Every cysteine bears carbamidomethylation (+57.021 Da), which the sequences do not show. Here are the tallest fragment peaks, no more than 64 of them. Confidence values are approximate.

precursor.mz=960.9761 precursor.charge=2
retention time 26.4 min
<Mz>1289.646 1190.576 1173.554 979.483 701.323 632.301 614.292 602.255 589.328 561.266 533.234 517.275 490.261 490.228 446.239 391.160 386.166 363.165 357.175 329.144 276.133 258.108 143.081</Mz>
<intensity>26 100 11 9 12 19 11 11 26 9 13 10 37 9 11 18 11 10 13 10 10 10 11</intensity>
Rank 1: AAVDAGFVPNDFQVGQTGK 90%
Mods: none
Elemental formula: C85H129N23O28
Theoretical neutral mass: 1919.9377 Da
Share of listed intensity explained: 79%
Measured neutral mass: 1919.938 Da
Order not shown by the fragments: V3-D4, A5-F7, P9-N10, D11-Q13, G15-K19
Fragment ions:
490.261  y_5
589.328  y_6
979.483  y_9
1190.576  y_11
1289.646  y_12
143.081  b_2
357.175  b_4
632.301  b_7
1173.554  y_11-NH3
614.292  b_7-H2O
276.133  int. FQ
391.160  int. DFQ
490.228  int. DFQV
602.255  int. PNDFQ
701.323  int. PNDFQV

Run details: Recorded for this sample: material: biological traces on historical clothing; extract: SDS-PAGE single band, trypsin digest. Proteolytic enzyme: trypsin. Acquisition instrument: Orbitrap Astral.